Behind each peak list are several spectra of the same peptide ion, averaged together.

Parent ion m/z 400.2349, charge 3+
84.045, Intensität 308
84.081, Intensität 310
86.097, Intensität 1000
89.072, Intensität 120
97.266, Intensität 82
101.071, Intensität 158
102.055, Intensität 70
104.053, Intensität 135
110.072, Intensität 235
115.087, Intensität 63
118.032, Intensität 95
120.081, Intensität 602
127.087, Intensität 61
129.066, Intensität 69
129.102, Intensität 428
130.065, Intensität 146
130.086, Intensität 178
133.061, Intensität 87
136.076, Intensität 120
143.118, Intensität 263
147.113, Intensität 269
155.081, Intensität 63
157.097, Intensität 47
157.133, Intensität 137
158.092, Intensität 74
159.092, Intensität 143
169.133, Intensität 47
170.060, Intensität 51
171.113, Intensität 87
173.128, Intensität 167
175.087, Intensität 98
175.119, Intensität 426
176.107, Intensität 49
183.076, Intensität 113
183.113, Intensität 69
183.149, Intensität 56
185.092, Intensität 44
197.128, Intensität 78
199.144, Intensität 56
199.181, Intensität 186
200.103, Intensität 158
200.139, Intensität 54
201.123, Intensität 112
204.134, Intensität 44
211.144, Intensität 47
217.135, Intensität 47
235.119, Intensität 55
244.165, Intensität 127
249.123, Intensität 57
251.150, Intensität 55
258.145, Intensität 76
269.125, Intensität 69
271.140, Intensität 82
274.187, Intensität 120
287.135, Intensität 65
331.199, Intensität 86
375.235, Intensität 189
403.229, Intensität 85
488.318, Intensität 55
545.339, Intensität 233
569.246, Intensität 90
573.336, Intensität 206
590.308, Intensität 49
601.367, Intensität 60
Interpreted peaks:
y1: 175.119
y2: 274.187
y3: 375.235
y4: 488.318
y5: 545.339
b2: 200.103
b3: 271.140
y1-NH3: 158.092
b2-NH3: 183.076
imm Q-NH3: 84.045
imm L/I: 86.097
imm Q: 101.071
Proposed peptide: AQALAAQGITVR [near certain, 99%]
Chemical formula: C51H91N17O16 | Theoretical neutral mass: 1197.6830 Da | Cleavages seen: 7 of 11 | Source protein: Quinone oxidoreductase 2 (qorB, P39315) | Location: 38-49 | Order not fixed by the main ion series: A1-Q2, L4-Q7

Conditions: Source species: Escherichia coli. Peptide fragmentation: HCD.